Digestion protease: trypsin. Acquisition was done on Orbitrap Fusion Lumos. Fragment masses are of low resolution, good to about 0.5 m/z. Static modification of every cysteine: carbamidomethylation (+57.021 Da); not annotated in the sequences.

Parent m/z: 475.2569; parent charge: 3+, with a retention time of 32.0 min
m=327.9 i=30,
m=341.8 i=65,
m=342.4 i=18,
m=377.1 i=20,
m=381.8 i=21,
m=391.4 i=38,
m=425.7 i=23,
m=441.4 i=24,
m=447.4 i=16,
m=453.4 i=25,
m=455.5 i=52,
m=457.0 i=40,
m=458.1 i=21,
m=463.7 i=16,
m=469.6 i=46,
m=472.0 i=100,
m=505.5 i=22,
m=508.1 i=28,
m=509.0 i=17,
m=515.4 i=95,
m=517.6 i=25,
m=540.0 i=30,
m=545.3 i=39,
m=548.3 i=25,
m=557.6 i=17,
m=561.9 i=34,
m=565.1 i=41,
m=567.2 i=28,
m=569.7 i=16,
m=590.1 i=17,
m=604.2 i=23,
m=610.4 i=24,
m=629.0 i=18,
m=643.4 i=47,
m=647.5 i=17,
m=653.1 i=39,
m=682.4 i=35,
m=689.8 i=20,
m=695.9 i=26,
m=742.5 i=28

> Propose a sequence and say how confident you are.
RAYPGHVQPATAR 99%

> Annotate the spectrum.
b6^2 (341.8), b7^2 (391.4), b8^2 (455.5), precursor-H2O^3 (469.6), y5 (515.4), y10^2 (517.6), b5 (545.3), b11^2 or y11-H2O^2 (590.1), y6 (643.4), b6 (682.4), y7 (742.5)

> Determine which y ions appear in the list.
y5, y6, y7 and y10.

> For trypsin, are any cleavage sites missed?
1 left uncut: after R1.

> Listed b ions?
b5, b6, b7 and b8.

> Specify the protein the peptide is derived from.
Protein Hook homolog 3 isoform X1 (HOOK3, A0A6J0U8L8), residues 706 to 718.